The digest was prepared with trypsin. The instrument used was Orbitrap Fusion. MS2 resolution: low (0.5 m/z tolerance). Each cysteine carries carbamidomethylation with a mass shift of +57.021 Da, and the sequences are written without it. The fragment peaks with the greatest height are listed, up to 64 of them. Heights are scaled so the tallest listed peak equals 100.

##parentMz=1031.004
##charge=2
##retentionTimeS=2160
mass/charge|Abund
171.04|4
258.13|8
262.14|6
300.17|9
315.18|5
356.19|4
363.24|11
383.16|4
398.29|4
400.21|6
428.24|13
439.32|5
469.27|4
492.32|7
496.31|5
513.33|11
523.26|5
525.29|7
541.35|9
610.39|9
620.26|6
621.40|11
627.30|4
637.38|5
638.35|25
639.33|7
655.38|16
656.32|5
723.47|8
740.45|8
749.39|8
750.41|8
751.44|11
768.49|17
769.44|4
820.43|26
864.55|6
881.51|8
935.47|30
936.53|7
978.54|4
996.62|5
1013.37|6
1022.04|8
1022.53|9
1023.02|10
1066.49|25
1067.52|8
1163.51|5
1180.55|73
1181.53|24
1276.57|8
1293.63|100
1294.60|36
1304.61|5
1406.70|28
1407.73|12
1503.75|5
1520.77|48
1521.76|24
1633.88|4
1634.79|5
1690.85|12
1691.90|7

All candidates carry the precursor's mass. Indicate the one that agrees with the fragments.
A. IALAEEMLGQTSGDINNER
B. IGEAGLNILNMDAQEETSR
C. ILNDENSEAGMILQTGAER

B fits best.

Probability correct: 0.99
Fragment assignments:
171.04  b2
262.14  y2
300.17  b3
363.24  y3
400.21  a5
428.24  b5
492.32  y4
513.33  a6
523.26  b6-H2O
541.35  b6
621.40  y5
627.30  a7
637.38  b7-H2O
638.35  b7-NH3
639.33  b7-NH3 isotope
655.38  b7
656.32  b7 isotope
740.45  a8
749.39  y6
751.44  b8-NH3
768.49  b8
769.44  b8 isotope
820.43  y7
864.55  b9-NH3
935.47  y8
936.53  y8 isotope
978.54  b10-NH3
1022.04  precursor-H2O++
1066.49  y9
1067.52  y9 isotope
1163.51  y10-NH3
1180.55  y10
1181.53  y10 isotope
1276.57  y11-NH3
1293.63  y11
1294.60  y11 isotope
1406.70  y12
1407.73  y12 isotope
1503.75  y13-NH3
1520.77  y13
1521.76  y13 isotope
1633.88  y14
1634.79  y14 isotope
1690.85  y15
1691.90  y15 isotope